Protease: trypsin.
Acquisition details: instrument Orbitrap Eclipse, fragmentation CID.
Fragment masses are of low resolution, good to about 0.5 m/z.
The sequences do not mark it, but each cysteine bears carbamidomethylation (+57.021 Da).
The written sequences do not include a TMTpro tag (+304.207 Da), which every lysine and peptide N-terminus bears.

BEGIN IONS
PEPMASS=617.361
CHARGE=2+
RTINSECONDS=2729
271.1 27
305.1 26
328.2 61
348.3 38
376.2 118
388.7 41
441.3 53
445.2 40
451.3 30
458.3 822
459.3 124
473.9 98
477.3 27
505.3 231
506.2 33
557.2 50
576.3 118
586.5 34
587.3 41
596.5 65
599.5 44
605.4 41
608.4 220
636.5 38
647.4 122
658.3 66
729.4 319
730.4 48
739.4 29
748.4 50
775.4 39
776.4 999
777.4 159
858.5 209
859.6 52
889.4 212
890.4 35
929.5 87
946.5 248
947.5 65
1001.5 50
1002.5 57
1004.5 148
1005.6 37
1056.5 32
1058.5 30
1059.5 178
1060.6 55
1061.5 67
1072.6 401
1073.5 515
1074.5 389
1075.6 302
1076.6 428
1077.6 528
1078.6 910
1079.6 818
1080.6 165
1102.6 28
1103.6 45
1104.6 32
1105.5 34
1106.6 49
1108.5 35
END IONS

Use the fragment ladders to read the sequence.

The 2+ precursor at m/z 617.361 corresponds to a neutral mass of 1232.707 Da.

y series, read from the C-terminus, beginning at water plus a proton (19.018):
y(n) 458.3: +439.3 = a gap, not read here
y(n) 587.3: +129.0 = E
y(n) 658.3: +71.0 = A
y(n) 729.4: +71.1 = A
y(n) 858.5: +129.1 = E
MH+ minus the last y ion: 375.2 = A with the terminal +304.21

b fragments, read from the N-terminus, starting with one proton (1.007):
b1 376.2: +375.2 = A with the terminal +304.21
b2 505.3: +129.1 = E
b3 576.3: +71.0 = A
b4 647.4: +71.1 = A
b5 776.4: +129.0 = E
b6 889.4: +113.0 = L/I
b7 946.5: +57.1 = G
b8 1059.5: +113.0 = L/I
How far from the last b ion to MH+ minus water? 156.2 = R

So the match is AEAAELGLR, and its mass works out to 1232.705 Da. Telling L from I takes more than these masses.

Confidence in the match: secure, 99%
Annotated peaks: 271.1 y2-NH3 | 328.2 y3-NH3 | 348.3 a1 | 376.2 b1 | 441.3 y4-NH3 | 458.3 y4 | 459.3 y4 13C | 477.3 a2 | 505.3 b2 | 506.2 b2 13C | 576.3 b3 | 587.3 y5 | 608.4 precursor-H2O 2+ | 647.4 b4 | 658.3 y6 | 729.4 y7 | 730.4 y7 13C | 748.4 a5 | 776.4 b5 | 777.4 b5 13C | 858.5 y8 | 859.6 y8 13C | 889.4 b6 | 890.4 b6 13C | 946.5 b7 | 947.5 b7 13C | 1059.5 b8 | 1060.6 b8 13C